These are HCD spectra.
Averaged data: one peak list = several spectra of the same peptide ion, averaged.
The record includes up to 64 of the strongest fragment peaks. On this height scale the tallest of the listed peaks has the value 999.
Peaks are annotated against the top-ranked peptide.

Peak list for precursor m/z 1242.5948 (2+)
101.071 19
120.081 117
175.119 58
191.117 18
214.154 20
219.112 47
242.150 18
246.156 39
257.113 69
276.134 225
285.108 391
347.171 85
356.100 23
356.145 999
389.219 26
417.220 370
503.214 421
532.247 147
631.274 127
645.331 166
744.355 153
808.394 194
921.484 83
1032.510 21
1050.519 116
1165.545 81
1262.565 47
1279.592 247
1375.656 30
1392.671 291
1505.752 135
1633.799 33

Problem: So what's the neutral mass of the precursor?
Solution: With 1.00728 as the proton mass, (m/z − 1.00728) × 2 = 2483.175 Da.

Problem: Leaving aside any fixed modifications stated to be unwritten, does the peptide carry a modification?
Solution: Yes. To report: oxidation on M1.

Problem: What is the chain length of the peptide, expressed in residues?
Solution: 21 residues in total.

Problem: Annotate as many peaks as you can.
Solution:
m/z 175.119: y1
m/z 246.156: y2
m/z 417.220: y4
m/z 532.247: y5
m/z 645.331: y6
m/z 808.394: y7
m/z 921.484: y8
m/z 1050.519: y9
m/z 1165.545: y10
m/z 1279.592: y11
m/z 1392.671: y12
m/z 1505.752: y13
m/z 1633.799: y14
m/z 1032.510: y9-H2O
m/z 1262.565: y11-NH3
m/z 1375.656: y12-NH3
m/z 191.117: internal-AF-CO
m/z 214.154: internal-QI-CO
m/z 219.112: internal-AF
m/z 242.150: internal-QI
m/z 276.134: internal-FQ
m/z 347.171: internal-AFQ
m/z 389.219: internal-FQI
m/z 101.071: Imm-Q
m/z 120.081: Imm-F

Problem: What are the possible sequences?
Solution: M[+15.9949]RDDVAFQIINDELYLDGNAR (high)